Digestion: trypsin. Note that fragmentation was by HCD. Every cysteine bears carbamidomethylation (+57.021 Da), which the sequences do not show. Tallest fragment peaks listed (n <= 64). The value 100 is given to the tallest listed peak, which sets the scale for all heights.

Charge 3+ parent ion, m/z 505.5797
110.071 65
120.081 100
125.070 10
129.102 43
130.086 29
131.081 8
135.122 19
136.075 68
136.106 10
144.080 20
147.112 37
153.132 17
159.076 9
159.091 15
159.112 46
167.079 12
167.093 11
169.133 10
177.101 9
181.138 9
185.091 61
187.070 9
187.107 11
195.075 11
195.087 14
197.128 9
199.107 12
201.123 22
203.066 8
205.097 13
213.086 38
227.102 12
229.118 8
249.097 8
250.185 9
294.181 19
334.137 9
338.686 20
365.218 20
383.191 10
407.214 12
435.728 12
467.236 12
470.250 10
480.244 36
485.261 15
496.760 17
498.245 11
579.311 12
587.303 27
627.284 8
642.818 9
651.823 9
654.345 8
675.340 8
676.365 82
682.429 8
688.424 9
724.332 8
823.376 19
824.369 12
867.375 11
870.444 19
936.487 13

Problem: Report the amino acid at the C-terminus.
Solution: Lysine, K.

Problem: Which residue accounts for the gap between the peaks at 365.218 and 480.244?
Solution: The peaks are 115.026 apart, matching asparagine (N) with deamidation with residue mass 115.027.

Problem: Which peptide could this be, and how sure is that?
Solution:
1. DPEGFVGHPVN[Deamidated]AFK, secure

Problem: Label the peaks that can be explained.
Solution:
110.071 H immonium
120.081 F immonium
129.102 y1-H2O+
130.086 y1-NH3+
147.112 y1+
159.076 internal EG-CO
167.093 internal GH-CO
169.133 internal PV-CO
177.101 internal GF-CO
185.091 a2+
187.070 internal EG
195.075 b2-H2O+
195.087 internal GH
197.128 internal PV
199.107 internal PE-CO
205.097 internal GF
213.086 b2+
227.102 internal PE
294.181 y2+
334.137 internal EGF
338.686 y6++
365.218 y3+
383.191 internal PVN[Deamidated]A
407.214 y7++
435.728 y8++
467.236 y13+++
480.244 y4+
485.261 y9++
579.311 y5+
587.303 y11++
642.818 y12-H2O++
651.823 y12++
676.365 y6+
870.444 y8+